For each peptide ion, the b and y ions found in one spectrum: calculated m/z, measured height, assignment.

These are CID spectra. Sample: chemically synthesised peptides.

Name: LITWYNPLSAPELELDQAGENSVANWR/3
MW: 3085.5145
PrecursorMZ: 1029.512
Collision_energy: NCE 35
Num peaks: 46
323.177 1 y5++
328.223 2 b3
361.198 36 y2
475.241 27 y3
488.236 2 y8++
514.302 10 b4
546.278 75 y4
552.265 8 y10++
616.294 6 y11++
645.347 22 y5
677.366 11 b5
730.350 10 y13++
732.379 30 y6
791.409 30 b6
794.871 6 y14++
846.422 61 y7
851.413 14 y15++
888.461 16 b7
915.935 25 y16++
964.461 67 y17++
975.464 38 y8
999.979 50 y18++
1001.545 100 b8
1032.486 1 y9
1043.495 18 y19++
1088.578 41 b9
1100.037 13 y20++
1103.523 30 y10
1148.564 78 y21++
1159.615 80 b10
1205.585 38 y22++
1231.581 17 y11
1287.117 25 y23++
1346.608 23 y12
1385.710 4 b12
1430.680 9 y25++
1459.692 3 y13
1498.794 10 b13
1588.735 4 y14
1627.837 14 b14
1701.819 1 y15
1740.921 4 b15
1830.862 1 y16
1855.948 5 b16
1984.006 4 b17
1998.952 1 y18

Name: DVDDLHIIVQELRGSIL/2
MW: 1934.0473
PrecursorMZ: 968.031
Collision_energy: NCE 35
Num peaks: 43
330.130 1 b3
332.218 1 y3
389.239 1 y4
445.157 4 b4
458.267 1 y8++
461.237 1 b8++
507.801 1 y9++
510.772 1 b9++
545.341 9 y5
558.241 6 b5
564.343 1 y10++
639.322 1 b11++
658.425 17 y6
689.414 10 y12++
695.299 40 b6
745.956 5 y13++
773.915 30 b13++
787.467 16 y7
802.426 7 b14++
803.470 5 y14++
808.384 54 b7
845.942 38 b15++
860.983 6 y15++
902.484 17 b16++
910.517 14 y16++
915.526 34 y8
921.468 30 b8
1014.594 57 y9
1020.536 19 b9
1127.678 100 y10
1148.595 7 b10
1240.762 49 y11
1277.637 9 b11
1377.821 21 y12
1390.721 6 b12
1490.905 2 y13
1546.822 1 b13
1603.844 1 b14
1605.932 1 y14
1690.876 1 b15
1720.959 1 y15
1803.960 1 b16
1820.028 1 y16

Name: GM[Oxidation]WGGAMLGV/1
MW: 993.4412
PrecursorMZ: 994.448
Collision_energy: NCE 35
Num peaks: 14
288.192 1 y3
391.143 1 b3
419.232 1 y4
448.165 1 b4
490.269 1 y5
505.186 1 b5
547.291 2 y6
576.224 9 b6
604.312 6 y7
707.264 30 b7
790.392 21 y8
820.348 100 b8
877.370 26 b9
937.427 1 y9

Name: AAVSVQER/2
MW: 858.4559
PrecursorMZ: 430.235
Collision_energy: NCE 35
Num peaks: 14
143.081 7 b2
175.119 10 y1
242.150 26 b3
266.148 2 y4++
304.162 9 y2
329.182 15 b4
359.198 100 y6++
394.717 7 y7++
531.289 22 y4
556.309 8 b6
618.321 95 y5
685.352 4 b7
717.389 30 y6
788.426 1 y7

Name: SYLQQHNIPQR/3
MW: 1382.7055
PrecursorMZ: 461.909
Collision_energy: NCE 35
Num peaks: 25
152.092 1 y2++
175.119 1 y1
200.619 3 y3++
251.103 19 b2
257.161 1 y4++
303.178 1 y2
364.187 5 b3
382.712 3 y6++
400.230 33 y3
436.206 3 b7++
446.741 9 y7++
492.245 2 b4
492.749 26 b8++
510.770 19 y8++
513.314 1 y4
567.312 100 y9++
605.304 1 b10++
620.304 1 b5
627.357 1 y5
648.844 4 y10++
757.363 1 b6
764.416 1 y6
871.406 1 b7
892.475 1 y7
984.490 1 b8

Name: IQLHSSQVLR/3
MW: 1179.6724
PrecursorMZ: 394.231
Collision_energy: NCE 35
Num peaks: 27
175.119 3 y1
194.139 1 y3++
242.150 26 b2
246.650 2 b4++
258.169 1 y4++
288.203 9 y2
290.166 3 b5++
301.685 3 y5++
333.682 4 b6++
345.201 3 y6++
355.234 1 b3
387.271 16 y3
397.711 1 b7++
413.730 6 y7++
447.246 3 b8++
470.272 100 y8++
492.293 4 b4
503.788 1 b9++
515.330 8 y4
534.301 40 y9++
579.325 1 b5
602.362 4 y5
666.357 1 b6
689.394 10 y6
794.416 1 b7
826.453 1 y7
893.484 1 b8

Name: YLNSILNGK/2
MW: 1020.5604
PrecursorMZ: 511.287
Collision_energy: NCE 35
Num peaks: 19
147.113 1 y1
204.134 4 y2
216.134 1 y4++
277.155 28 b2
316.192 1 y6++
318.177 9 y3
373.214 1 y7++
391.198 8 b3
429.756 1 y8++
431.261 27 y4
478.230 5 b4
544.345 9 y5
591.314 7 b5
631.377 19 y6
704.398 4 b6
745.420 100 y7
818.441 2 b7
858.504 4 y8
875.462 1 b8

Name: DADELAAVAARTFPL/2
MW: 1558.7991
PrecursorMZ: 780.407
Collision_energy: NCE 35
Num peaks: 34
229.155 17 y2
302.098 1 b3
376.223 6 y3
388.227 1 y7++
431.141 1 b4
473.279 1 y9++
477.271 3 y4
508.798 1 y10++
542.275 4 b11++
544.225 1 b5
565.340 1 y11++
592.799 8 b12++
615.262 4 b6
629.861 4 y12++
633.372 11 y5
666.333 9 b13++
686.299 10 b7
687.375 2 y13++
704.409 11 y6
714.859 22 b14++
775.446 2 y7
785.368 1 b8
856.405 10 b9
874.515 5 y8
927.442 10 b10
945.552 3 y9
1016.589 3 y10
1083.543 14 b11
1129.673 1 y11
1184.591 16 b12
1258.715 2 y12
1331.659 100 b13
1373.742 1 y13
1428.712 1 b14

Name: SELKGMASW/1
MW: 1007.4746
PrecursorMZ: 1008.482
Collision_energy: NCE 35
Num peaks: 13
292.129 1 y2
330.166 8 b3
363.166 1 y3
458.261 10 b4
494.207 1 y4
515.282 14 b5
551.228 7 y5
646.323 52 b6
679.323 45 y6
717.360 100 b7
792.407 91 y7
804.392 93 b8
921.450 1 y8

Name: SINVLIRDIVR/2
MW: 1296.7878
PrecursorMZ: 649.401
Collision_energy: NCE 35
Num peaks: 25
201.123 3 b2
274.187 5 y2
315.166 12 b3
386.245 4 y6++
387.271 57 y3
398.756 1 b7++
414.235 6 b4
442.787 5 y7++
456.269 3 b8++
492.322 13 y8++
502.298 19 y4
512.811 1 b9++
527.319 11 b5
549.343 14 y9++
562.345 5 b10++
640.403 100 b6
658.399 2 y5
771.484 3 y6
796.504 11 b7
884.568 6 y7
911.531 86 b8
983.636 2 y8
1024.615 15 b9
1097.679 3 y9
1123.683 49 b10

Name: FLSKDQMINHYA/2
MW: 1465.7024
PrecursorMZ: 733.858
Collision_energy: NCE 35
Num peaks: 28
253.118 5 y2
261.160 5 b2
348.192 5 b3
360.190 1 b6++
390.177 13 y3
476.287 4 b4
482.252 2 b8++
496.219 2 y8++
504.220 17 y4
539.273 3 b9++
560.266 14 y9++
591.314 19 b5
603.782 59 y10++
607.803 43 b10++
617.304 18 y5
660.324 19 y11++
689.335 100 b11++
719.372 11 b6
748.345 8 y6
850.413 15 b7
876.403 11 y7
963.497 38 b8
991.430 24 y8
1077.540 17 b9
1119.525 6 y9
1206.557 18 y10
1214.599 7 b10
1319.641 1 y11